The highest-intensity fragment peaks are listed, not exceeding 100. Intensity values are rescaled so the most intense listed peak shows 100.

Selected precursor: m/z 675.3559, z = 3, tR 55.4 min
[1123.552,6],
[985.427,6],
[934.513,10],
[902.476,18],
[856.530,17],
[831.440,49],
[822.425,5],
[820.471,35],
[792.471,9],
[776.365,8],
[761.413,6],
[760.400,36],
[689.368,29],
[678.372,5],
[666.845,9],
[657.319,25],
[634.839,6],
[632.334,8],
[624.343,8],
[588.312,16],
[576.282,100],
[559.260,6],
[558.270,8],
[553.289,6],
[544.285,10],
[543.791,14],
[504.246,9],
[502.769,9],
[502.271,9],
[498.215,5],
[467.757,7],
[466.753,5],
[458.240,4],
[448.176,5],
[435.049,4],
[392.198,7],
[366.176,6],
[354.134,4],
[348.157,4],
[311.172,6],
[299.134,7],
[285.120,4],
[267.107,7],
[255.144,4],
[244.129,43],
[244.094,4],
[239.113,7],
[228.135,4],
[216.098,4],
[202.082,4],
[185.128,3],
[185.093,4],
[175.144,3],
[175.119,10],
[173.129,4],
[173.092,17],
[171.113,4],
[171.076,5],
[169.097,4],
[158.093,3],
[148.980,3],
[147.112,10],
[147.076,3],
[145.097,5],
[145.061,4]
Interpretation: ATPRPTPVNSTAAALPSNMK
Probability: 0.99
Modifications: none | Molecular formula: C86H146N26O28S | Precursor error: -3.1 ppm
Peak annotations: 576.282 -> y5, 831.440 -> y8, 244.129 -> internal-TAA, 760.400 -> y7, 820.471 -> b8, 689.368 -> y6, 902.476 -> y9, 173.092 -> b2, 588.312 -> b12-18^2+, 147.112 -> y1, 934.513 -> b9, 502.769 -> b10-17^2+, 502.271 -> y10^2+, 792.471 -> a8, 624.343 -> b6, 558.270 -> y5-18, 467.757 -> b9^2+, 299.134 -> internal-PSN, 392.198 -> y3, 311.172 -> internal-PVN, 553.289 -> b11-17^2+, 559.260 -> y5-17, 145.097 -> a2, 202.082 -> internal-NS, 185.093 -> internal-PS, 185.128 -> internal-AL

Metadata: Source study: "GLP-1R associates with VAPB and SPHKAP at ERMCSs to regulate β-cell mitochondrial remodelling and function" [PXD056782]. Organism: Rattus norvegicus. The study asks how the activated GLP-1 receptor in pancreatic beta cells links to mitochondrial remodelling. Anti-FLAG co-immunoprecipitates from rat INS-1 832/3 cells stably expressing SNAP/FLAG-tagged human GLP-1R were analysed by label-free LC-MS/MS to define receptor interactors under vehicle versus brief agonist stimulation. Experimental condition: material: beta cell line (insulinoma cells); extract: anti-FLAG co-immunoprecipitate, on-bead tryptic digest. Digest: trypsin. MS2 spectra: HCD, acquired on Q Exactive.